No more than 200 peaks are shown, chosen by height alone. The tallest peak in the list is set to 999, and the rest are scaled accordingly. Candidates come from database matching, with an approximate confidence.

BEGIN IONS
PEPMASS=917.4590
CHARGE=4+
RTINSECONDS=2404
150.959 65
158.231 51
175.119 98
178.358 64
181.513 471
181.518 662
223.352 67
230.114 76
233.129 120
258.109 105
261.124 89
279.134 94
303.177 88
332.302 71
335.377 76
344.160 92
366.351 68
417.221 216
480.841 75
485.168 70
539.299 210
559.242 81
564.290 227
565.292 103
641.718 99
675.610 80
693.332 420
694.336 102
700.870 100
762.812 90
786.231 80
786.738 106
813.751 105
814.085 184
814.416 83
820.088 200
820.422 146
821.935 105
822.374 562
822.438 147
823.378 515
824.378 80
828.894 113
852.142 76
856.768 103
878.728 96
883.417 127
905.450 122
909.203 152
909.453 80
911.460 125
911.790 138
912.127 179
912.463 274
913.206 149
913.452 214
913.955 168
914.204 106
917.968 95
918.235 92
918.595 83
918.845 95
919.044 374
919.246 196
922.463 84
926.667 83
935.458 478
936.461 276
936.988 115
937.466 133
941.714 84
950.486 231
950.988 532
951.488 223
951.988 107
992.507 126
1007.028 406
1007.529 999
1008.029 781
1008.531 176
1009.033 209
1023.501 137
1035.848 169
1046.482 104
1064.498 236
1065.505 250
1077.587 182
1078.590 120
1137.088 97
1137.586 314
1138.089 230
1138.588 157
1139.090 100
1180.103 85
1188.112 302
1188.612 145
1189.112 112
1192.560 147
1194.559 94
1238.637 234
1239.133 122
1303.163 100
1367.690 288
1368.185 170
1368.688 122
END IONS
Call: KEQRPLPPMPPELEAGELPYTTQEIEEFNQR
Assignment confidence: 99%
Not ruled out: none found
PTMs: none; Chemical formula: C162H252N42O53S; Monoisotopic mass: 3665.8036 Da; Backbone bonds with an ion: 15 of 30; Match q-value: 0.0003; Protein match: C2HC/C3H-type domain-containing protein (CHLRE_03g185950v5, A0A2K3DY33); Residues: 265-295; Protein's organism: Chlamydomonas reinhardtii; Precursor neutral mass: 3665.807 Da
Peak identities: [(822.37, "y6"), (823.38, "y6 iso1"), (935.46, "y7"), (693.33, "y5"), (1007.03, "b18++"), (936.46, "y7 iso1"), (912.46, "b24+++ iso3"), (1065.51, "y8 iso1"), (1064.50, "y8"), (950.49, "b17++"), (564.29, "y4"), (417.22, "y3"), (913.45, "p-NH3++++ iso1"), (539.30, "b9++"), (1077.59, "b9"), (912.13, "b24+++ iso2"), (913.21, "p-NH3++++"), (822.44, "b14++ iso1"), (1192.56, "y9"), (911.79, "b24+++ iso1"), (937.47, "y7 iso2"), (911.46, "b24+++"), (1078.59, "b9 iso1"), (821.94, "b14++"), (258.11, "int(EAG)"), (1046.48, "y8-H2O"), (565.29, "y4 iso1"), (694.34, "y5 iso1"), (700.87, "b12++"), (175.12, "y1"), (1137.09, "b20++"), (303.18, "y2"), (824.38, "y6 iso2")]

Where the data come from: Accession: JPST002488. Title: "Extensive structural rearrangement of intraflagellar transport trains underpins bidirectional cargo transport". The sample analysed here came from Chlamydomonas reinhardtii. Recorded for this sample: strain: CC-4422 (dhc1b-3, mt+); genotype: dhc1b-3 temperature-sensitive dynein-2 heavy chain mutant; material: cilia; treatment: 34 °C for 10 hours, in situ DSSO cross-linking; medium: Tris-acetate-phosphate (TAP); extract: DSSO cross-linked peptides, size exclusion chromatography fraction; fraction: SEC B2. The proteins underwent trypsin digestion. Run on Orbitrap Eclipse.